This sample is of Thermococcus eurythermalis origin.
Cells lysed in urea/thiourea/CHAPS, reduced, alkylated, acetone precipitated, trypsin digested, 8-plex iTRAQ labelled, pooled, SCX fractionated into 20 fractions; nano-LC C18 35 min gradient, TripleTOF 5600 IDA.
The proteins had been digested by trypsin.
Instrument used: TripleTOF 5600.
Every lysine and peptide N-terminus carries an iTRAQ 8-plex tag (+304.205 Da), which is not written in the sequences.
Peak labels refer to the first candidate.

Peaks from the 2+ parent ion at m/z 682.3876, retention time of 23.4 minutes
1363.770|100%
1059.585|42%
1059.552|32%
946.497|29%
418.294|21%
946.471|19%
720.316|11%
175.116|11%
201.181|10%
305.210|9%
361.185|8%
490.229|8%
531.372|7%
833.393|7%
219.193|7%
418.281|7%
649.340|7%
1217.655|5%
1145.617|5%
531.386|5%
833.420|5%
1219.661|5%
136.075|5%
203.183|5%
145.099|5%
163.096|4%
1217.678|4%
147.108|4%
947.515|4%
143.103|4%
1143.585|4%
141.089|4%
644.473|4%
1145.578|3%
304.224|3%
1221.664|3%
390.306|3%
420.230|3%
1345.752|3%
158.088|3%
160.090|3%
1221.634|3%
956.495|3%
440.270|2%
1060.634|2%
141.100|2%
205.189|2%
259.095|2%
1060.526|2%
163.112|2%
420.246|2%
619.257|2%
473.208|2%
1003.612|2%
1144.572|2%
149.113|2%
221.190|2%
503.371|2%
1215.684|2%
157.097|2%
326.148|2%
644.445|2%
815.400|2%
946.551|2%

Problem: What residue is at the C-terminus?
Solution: Arginine, symbol R.

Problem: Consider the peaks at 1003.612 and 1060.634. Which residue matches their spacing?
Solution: That is a gap of 57.022, so it matches glycine (G) (residue mass 57.021).

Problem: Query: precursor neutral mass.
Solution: (m/z − 1.00728) × 2 = 1362.761 Da.

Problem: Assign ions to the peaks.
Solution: y1 175.12; y3 361.19; a1 390.31; b1 418.29; y4-NH3 473.21; y4 490.23; b2 531.39; y5 619.26; b3 644.47; y6 720.32; y7-H2O 815.40; y7 833.39; y8 946.47; b6 1003.61; b7 1060.63; prec 1363.77

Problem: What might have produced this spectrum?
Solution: ILLTEEGER, probability 99%

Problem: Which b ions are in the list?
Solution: b1, b2, b3, b6 and b7.

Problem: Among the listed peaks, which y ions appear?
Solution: y1, y3, y4, y5, y6, y7 and y8.

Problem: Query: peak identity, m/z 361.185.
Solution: m/z 361.185 = y3; the last 3 residues (GER), charge 1+.

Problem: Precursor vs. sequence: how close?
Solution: That is an error of -4.0 ppm, since the calculated m/z is 682.3904.